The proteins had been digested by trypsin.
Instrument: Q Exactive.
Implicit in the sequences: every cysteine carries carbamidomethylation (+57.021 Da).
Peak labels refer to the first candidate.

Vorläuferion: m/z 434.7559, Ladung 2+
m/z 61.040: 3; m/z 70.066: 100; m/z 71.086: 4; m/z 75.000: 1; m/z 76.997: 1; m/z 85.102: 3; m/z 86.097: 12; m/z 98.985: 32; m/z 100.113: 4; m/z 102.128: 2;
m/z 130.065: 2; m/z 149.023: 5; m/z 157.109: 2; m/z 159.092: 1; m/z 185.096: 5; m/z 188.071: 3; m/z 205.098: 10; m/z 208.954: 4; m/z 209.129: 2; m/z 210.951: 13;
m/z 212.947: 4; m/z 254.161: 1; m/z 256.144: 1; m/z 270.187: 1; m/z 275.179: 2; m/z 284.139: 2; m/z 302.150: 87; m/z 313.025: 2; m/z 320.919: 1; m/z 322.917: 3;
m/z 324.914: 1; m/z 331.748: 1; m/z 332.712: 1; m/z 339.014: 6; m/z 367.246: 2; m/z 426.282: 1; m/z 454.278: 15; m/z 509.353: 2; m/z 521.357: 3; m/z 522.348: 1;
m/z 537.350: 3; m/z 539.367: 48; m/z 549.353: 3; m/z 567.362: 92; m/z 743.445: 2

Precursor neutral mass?
A neutral mass of 867.497 Da follows from (m/z − 1.00728) × 2.

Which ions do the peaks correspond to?
205.098 (y1 +W) | 302.150 (y2 +P) | 254.161 (b2 +RP) | 367.246 (b3 +L) | 454.278 (b4 +S) | 567.362 (b5 +L) | 332.712 (b6²⁺ +P) | 284.139 (y2-H2O) | 549.353 (b5-H2O) | 275.179 (b5-H2O²⁺) | 426.282 (a4) | 539.367 (a5) | 70.066 (imm. P) | 86.097 (imm. L/I) | 159.092 (imm. W)

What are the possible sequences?
RPLSLPW
How sure: strong

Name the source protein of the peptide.
Hemelipoglycoprotein, putative (IscW_ISCW021709, B7Q406, Ixodes scapularis), residues 945 to 951 (shared; other genes: 5).